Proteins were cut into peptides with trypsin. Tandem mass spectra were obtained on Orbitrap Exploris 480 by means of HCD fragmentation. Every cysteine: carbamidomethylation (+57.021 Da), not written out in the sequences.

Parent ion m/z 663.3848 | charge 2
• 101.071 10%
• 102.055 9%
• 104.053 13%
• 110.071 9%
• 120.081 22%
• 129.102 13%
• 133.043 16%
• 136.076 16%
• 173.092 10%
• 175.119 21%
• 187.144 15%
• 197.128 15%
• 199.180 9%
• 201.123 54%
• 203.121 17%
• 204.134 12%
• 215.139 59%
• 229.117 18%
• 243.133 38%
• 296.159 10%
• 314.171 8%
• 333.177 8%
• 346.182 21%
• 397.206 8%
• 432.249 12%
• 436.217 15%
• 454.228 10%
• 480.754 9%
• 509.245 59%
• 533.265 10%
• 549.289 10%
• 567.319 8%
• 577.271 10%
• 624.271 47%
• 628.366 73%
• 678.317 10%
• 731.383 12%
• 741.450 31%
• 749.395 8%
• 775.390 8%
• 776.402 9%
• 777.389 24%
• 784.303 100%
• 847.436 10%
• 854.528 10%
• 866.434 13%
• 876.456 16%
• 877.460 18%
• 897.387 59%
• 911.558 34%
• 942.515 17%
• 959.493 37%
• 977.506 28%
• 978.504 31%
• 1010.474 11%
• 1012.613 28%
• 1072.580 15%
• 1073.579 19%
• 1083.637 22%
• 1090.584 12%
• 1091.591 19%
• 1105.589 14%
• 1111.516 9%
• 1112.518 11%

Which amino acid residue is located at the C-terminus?
Lysine, i.e. K.

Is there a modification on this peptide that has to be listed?
No, there is none to report.

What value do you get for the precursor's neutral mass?
1324.755 Da, where the mass equals 2 times (m/z − 1.00728).

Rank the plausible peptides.
ELATGLLPVVEGK (almost certain)

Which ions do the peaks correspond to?
204.13 = y2, 333.18 = y3, 432.25 = y4, 628.37 = y6, 741.45 = y7, 854.53 = y8, 911.56 = y9, 1012.61 = y10, 1083.64 = y11, 243.13 = b2, 314.17 = b3, 129.10 = y1-H2O, 296.16 = b3-H2O, 397.21 = b4-H2O, 454.23 = b5-H2O, 567.32 = b6-H2O, 102.06 = a1, 215.14 = a2